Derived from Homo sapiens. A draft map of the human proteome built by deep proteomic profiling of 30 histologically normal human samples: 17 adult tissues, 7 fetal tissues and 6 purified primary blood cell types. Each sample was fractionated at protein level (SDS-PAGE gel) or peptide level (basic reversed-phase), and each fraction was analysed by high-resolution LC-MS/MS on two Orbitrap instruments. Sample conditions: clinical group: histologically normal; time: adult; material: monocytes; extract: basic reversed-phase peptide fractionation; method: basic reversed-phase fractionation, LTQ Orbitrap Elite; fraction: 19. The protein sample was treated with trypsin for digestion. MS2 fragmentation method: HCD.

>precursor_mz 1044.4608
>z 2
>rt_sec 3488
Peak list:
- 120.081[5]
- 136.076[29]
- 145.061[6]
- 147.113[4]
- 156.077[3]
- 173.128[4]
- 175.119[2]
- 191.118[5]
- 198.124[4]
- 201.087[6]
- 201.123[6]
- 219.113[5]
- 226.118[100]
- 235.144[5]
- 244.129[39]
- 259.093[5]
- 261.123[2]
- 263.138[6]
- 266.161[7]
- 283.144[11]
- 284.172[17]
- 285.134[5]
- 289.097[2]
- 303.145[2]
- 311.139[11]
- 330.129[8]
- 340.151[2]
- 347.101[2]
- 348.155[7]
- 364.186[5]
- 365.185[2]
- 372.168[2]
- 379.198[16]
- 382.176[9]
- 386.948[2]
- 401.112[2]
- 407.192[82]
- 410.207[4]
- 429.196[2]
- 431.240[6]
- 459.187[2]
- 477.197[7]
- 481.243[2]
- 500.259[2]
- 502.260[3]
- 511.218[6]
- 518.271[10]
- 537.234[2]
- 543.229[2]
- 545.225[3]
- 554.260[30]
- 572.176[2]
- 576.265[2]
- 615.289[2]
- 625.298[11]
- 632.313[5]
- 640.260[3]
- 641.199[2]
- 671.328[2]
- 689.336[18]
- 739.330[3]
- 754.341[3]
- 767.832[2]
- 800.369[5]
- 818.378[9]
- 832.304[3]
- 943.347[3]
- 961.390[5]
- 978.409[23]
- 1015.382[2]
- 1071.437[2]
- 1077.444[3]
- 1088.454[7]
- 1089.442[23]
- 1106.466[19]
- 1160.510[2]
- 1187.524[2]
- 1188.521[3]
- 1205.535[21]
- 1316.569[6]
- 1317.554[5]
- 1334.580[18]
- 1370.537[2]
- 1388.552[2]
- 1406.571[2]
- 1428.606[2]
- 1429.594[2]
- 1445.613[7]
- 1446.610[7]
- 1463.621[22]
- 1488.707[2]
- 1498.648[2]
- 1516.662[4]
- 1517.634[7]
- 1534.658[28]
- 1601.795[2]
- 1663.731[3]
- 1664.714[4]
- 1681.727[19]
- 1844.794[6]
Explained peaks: y1 +K at 147.113, y2 +H at 284.172, y3 +F at 431.240, y4 +S at 518.271, y5 +N at 632.313, y6 +G at 689.336, y7 +E at 818.378, y8 +C(cam) at 978.409, y9 +Q at 1106.466, y10 +V at 1205.535, y11 +E at 1334.580, y12 +E at 1463.621, y13 +A at 1534.658, y13++ at 767.832, y14 +F at 1681.727, y15 +Y at 1844.794, b1 +(carb)-T at 145.061, b2 +V at 244.129, b3 +Y at 407.192, b4 +F at 554.260, b5 +A at 625.298, b6 +E at 754.341, y2-H2O at 266.161, y4-H2O at 500.259, y5-NH3 at 615.289, y6-H2O at 671.328, y7-H2O at 800.369, y8-NH3 at 961.390, y9-H2O at 1088.454, y9-NH3 at 1089.442, y9-NH3++ at 545.225, y10-H2O at 1187.524, y11-H2O at 1316.569, y11-NH3 at 1317.554, y12-H2O at 1445.613, y13-NH3 at 1517.634, y14-NH3 at 1664.714, b2-H2O at 226.118, a3 at 379.198, FA-CO internal at 191.118, AE internal at 201.087, FA internal at 219.113, VY-CO internal at 235.144, EE internal at 259.093, VY internal at 263.138, YF-CO internal at 283.144, FH internal at 285.134, QC(cam) internal at 289.097, YF internal at 311.139, AEE internal at 330.129, C(cam)EG internal at 347.101, FAE internal at 348.155, SFH internal at 372.168, YFA internal at 382.176, VYF internal at 410.207, AEEV internal at 429.196, FAEE internal at 477.197, VYFA internal at 481.243, YFAE internal at 511.218, Imm-F at 120.081, Imm-Y at 136.076, y12-H2O isotope at 1446.610
Candidate sequences:
1. (carb)-TVYFAEEVQC(cam)EGNSFHK (confidence 0.99)
Modified residues: carbamylation on the N-terminus and carbamidomethylation on C10
Formula: C91H130N24O31S
Matched intensity: 88%
Cleavages seen: 16 of 16
From protein: Cysteine and glycine-rich protein 1 (CSRP1, P21291)
Neutral mass: 2086.907 Da